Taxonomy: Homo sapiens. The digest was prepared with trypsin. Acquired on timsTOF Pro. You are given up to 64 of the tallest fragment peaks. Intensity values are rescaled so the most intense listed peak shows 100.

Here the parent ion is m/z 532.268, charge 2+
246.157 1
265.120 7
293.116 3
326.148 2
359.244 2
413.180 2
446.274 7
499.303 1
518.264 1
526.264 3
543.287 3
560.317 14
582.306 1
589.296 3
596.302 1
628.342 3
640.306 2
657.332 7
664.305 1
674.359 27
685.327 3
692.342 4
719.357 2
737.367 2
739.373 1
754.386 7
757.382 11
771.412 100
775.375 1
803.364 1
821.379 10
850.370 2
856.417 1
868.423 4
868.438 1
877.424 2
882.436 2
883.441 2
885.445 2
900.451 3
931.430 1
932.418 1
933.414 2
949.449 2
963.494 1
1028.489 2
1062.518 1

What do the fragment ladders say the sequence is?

The neutral mass is 1062.521 Da for the 2+ precursor at m/z 532.268.

Series: y; read from: C-terminus; start: water plus a proton (19.018):
y2 246.157: +227.139 = a gap consistent with A + R, or L/I + N, or Q + V
y3 359.244: +113.087 = L/I
y4 446.274: +87.030 = S
y5 560.317: +114.043 = N
y6 674.359: +114.042 = N
y7 771.412: +97.053 = P
y8 900.451: +129.039 = E
Remaining mass between the last y ion and MH+: 163.08 = Y

Putting the steps together: YEPNNSL[227.139]. This is not a full sequence. Read L as L or I.

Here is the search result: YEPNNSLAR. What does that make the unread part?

AR accounts for the 227.139 gap (calc. 227.138).
Peptide mass: 1062.509 Da (calculated).

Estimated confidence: 0.99
Peak identities: 246.157: y2 | 359.244: y3 | 446.274: y4 | 560.317: y5 | 674.359: y6 | 771.412: y7 | 900.451: y8 | 293.116: b2 | 543.287: y5-NH3 | 657.332: y6-NH3 | 754.386: y7-NH3 | 882.436: y8-H2O | 265.120: a2 | 326.148: internal PNN | 413.180: internal PNNS | 526.264: internal PNNSL